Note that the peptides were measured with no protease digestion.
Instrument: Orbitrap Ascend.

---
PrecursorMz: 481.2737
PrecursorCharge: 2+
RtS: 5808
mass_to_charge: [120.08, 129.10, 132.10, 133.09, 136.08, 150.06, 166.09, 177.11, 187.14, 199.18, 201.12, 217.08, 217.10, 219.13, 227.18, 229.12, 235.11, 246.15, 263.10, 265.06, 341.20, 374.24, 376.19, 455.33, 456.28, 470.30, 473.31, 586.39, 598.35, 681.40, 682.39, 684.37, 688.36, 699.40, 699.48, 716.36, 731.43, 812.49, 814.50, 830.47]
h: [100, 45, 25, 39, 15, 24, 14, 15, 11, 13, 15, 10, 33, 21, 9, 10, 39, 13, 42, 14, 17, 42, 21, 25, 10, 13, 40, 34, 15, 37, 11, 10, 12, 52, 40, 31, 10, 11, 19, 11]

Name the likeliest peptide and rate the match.
1) KDILQTIM (99%)

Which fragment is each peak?
150.06 is y(1) +M | 470.30 is b(4) | 598.35 is b(5) +Q | 699.40 is b(6) +T | 812.49 is b(7) +I | 681.40 is b(6)-H2O | 341.20 is b(6)-H2O(2+)

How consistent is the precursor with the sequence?
Since the calculated m/z is 481.2730, the error works out to +1.5 ppm.

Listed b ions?
b4, b5, b6 and b7.